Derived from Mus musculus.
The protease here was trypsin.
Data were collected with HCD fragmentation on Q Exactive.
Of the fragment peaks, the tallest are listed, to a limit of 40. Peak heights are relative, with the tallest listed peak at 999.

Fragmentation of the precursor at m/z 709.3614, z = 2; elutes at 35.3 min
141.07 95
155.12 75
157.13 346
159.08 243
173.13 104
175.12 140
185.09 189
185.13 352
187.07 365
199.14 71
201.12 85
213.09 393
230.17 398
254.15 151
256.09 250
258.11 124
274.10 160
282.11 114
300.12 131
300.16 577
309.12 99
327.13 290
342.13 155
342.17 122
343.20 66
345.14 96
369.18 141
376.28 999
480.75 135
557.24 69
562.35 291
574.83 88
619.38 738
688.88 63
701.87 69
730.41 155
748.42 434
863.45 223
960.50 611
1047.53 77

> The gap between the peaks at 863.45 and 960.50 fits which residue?
The two peaks differ by 97.05; this matches proline (P), residue mass 97.05.

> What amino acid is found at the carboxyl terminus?
It is lysine (K).

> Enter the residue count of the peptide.
The peptide is 11 residues long.

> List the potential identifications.
  IADASPDEGWK[+229.1629] (high)

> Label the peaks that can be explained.
141.07	internal AS-H2O
157.13	a2
159.08	internal AS
185.09	internal SP
185.13	b2
187.07	internal AD
213.09	internal PD
230.17	whole tag
256.09	internal DAS-H2O
258.11	internal ADA
274.10	internal DAS
282.11	internal SPD-H2O
300.12	internal SPD
300.16	b3
342.13	internal PDE
345.14	internal ADAS
376.28	y1
480.75	y6²⁺
562.35	y2
619.38	y3
730.41	y4-H2O
748.42	y4
863.45	y5
960.50	y6
1047.53	y7